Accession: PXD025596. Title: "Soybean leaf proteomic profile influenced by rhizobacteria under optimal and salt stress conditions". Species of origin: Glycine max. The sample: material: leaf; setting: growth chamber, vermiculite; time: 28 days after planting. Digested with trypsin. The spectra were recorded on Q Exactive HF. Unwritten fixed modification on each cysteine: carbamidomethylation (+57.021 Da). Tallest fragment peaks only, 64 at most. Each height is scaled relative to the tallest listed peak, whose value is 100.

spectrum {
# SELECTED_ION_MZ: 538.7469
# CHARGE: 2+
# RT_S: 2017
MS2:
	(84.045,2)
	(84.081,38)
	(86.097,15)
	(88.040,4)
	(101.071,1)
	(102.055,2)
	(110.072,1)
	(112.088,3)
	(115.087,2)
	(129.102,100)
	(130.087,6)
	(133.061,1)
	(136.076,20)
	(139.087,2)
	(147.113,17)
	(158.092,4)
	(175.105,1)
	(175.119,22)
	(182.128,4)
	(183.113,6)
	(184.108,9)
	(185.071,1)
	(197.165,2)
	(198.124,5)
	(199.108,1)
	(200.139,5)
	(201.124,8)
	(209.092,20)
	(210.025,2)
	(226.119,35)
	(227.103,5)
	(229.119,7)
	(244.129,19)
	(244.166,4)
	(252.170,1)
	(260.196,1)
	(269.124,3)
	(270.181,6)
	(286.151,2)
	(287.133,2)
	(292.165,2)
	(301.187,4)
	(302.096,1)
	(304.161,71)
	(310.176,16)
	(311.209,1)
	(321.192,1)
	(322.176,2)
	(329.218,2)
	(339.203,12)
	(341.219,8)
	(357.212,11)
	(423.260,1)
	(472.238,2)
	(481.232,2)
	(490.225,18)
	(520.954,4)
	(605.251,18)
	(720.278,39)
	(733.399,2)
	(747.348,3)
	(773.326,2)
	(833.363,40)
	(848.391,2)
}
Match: DKLDDADER
Match probability: 0.99
Modifications: none | Precursor mass error: +1.0 ppm | Bond coverage: 7 of 8 | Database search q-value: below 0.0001 | Source protein: RuBisCO large subunit-binding protein subunit alpha, chloroplastic (LOC100806471, I1LL24) | Protein positions: 473-481 | Observed mass: 1075.479 Da
Labelled peaks: 175.119: y1; 304.161: y2; 490.225: y4; 605.251: y5; 720.278: y6; 833.363: y7; 481.232: y8++; 244.129: b2; 357.212: b3; 472.238: b4; 773.326: b7; 158.092: y1-NH3; 286.151: y2-H2O; 287.133: y2-NH3; 226.119: b2-H2O; 227.103: b2-NH3; 339.203: b3-H2O; 88.040: a1; 329.218: a3; 201.124: LD-CO internal; 229.119: LD internal; 302.096: DDA internal; 84.045: imm E-H2O; 84.081: imm K-NH3; 86.097: imm L/I; 102.055: imm E; 112.088: imm R-NH3